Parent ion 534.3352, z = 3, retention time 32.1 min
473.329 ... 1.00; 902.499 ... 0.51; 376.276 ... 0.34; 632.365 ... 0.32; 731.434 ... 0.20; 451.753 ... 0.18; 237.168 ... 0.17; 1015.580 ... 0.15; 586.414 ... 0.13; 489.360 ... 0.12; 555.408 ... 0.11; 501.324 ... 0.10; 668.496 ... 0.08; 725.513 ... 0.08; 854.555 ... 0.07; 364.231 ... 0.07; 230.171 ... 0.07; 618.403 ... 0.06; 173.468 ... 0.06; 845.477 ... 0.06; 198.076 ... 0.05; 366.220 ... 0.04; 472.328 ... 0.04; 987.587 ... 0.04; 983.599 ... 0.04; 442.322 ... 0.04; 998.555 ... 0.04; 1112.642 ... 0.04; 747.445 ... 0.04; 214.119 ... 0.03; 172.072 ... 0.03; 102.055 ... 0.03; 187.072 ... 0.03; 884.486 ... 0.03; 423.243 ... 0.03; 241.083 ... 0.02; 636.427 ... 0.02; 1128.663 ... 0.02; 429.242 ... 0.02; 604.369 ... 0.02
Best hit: [+229.1629]-VTAMVNGLLPK[+229.1629] - 0.99
Calculated mass: 1599.9788 Da
Share of listed intensity explained: 72%
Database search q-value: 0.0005
Neutral mass: 1599.984 Da
Order taken from the database: V1-A3
Fragment annotation:
376.276: y1
473.329: y2
237.168: y2++
586.414: y3
501.324: b3
632.365: b4
731.434: b5
845.477: b6
902.499: b7
1015.580: b8
1128.663: b9
884.486: b7-H2O
998.555: b8-NH3
604.369: a4
987.587: a8
172.072: int NG
214.119: int VN
230.171: intact tag

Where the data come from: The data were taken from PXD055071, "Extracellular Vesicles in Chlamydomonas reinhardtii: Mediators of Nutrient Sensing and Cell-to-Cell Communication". The material is from Chlamydomonas reinhardtii. Experimental condition: material: extracellular vesicles from culture medium. Proteolytic enzyme: trypsin. Instrument = Orbitrap Fusion; fragmentation = HCD.